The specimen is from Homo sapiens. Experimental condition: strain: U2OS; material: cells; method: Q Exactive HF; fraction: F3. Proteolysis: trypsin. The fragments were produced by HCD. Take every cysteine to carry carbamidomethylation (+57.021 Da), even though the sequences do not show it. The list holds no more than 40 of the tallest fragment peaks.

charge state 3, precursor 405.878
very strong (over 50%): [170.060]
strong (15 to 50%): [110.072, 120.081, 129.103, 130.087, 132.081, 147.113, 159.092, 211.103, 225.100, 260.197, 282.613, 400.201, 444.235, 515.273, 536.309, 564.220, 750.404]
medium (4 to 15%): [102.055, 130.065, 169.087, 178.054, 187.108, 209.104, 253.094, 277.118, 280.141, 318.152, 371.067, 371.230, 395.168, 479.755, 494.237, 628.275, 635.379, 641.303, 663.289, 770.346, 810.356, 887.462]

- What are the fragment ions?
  {"102.06": "Imm-E", "110.07": "Imm-H", "120.08": "Imm-F", "129.10": "y1-18", "130.09": "y1-17", "147.11": "y1", "159.09": "Imm-W", "209.10": "int AH", "225.10": "int HD-28", "253.09": "int HD", "260.20": "y2", "277.12": "int FE", "280.14": "int AAH", "371.23": "y3-18", "395.17": "int AAHD", "400.20": "prec-17^3", "444.24": "y7^2", "479.76": "y8^2", "515.27": "y9^2", "536.31": "y4", "635.38": "y5", "750.40": "y6", "887.46": "y7"}

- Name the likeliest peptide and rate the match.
  WAAHDVFELK 99%